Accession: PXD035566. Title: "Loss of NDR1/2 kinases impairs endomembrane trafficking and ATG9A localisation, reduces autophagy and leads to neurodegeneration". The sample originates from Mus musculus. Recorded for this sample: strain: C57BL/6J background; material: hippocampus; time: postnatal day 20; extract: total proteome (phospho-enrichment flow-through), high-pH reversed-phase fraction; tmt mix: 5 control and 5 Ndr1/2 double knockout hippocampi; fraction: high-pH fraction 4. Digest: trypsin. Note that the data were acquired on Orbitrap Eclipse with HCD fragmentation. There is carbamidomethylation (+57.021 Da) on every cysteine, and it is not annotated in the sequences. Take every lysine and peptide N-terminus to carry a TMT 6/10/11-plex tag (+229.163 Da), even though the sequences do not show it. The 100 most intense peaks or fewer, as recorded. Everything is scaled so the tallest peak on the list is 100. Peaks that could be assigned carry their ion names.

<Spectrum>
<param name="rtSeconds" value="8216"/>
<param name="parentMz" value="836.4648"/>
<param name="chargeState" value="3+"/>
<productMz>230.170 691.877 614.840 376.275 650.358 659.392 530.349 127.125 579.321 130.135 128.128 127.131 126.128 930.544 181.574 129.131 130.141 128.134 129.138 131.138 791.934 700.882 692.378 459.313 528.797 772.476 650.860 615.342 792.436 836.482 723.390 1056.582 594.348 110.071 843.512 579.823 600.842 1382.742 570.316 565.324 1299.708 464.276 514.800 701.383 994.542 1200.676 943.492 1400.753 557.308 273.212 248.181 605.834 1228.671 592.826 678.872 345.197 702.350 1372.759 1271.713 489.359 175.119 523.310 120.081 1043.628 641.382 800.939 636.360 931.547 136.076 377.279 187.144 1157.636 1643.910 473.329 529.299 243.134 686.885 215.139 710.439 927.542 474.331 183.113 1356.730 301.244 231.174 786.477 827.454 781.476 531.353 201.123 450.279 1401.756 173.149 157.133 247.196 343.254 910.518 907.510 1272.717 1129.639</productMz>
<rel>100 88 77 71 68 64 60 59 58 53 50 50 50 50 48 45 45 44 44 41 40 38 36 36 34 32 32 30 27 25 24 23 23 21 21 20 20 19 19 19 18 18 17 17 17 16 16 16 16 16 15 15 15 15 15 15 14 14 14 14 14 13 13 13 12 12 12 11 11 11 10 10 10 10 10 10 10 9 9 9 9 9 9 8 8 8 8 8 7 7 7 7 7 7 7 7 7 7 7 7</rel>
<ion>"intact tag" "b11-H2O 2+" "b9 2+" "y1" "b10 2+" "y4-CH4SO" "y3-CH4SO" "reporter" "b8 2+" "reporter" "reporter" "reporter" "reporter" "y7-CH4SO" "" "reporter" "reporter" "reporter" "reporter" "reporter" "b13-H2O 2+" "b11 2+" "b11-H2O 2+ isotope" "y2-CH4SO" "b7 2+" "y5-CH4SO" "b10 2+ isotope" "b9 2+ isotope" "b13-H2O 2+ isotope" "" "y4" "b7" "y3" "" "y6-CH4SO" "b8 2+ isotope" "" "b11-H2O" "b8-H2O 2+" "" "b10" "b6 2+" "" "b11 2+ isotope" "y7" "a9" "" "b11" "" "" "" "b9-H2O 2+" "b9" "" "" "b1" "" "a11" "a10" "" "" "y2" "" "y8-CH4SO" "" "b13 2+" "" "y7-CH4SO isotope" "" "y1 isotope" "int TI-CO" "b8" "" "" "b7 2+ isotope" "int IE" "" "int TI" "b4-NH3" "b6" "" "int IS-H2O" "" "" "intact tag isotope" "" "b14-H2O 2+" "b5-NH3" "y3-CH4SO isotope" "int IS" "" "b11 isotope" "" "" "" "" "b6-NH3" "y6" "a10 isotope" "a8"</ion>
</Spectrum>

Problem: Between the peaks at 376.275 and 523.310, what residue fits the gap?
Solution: The peaks are 147.035 apart, matching methionine (M) with oxidation with residue mass 147.035.

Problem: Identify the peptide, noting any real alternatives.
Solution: DRLLAEETAATISAIEAM[Oxidation]K
Estimated probability: 0.99

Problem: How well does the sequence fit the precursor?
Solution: Calculated m/z 836.4646 implies an error of +0.3 ppm.

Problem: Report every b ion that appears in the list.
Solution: b1, b6, b7, b8, b9, b10, b11 and b13.

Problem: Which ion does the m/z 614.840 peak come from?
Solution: mz=614.840; ion=b9 2+; description=the first 9 residues (DRLLAEETA), charge 2+

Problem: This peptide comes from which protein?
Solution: Myosin phosphatase Rho-interacting protein (Mprip, P97434), residues 757 to 775; number of other genes with the same peptide: 1.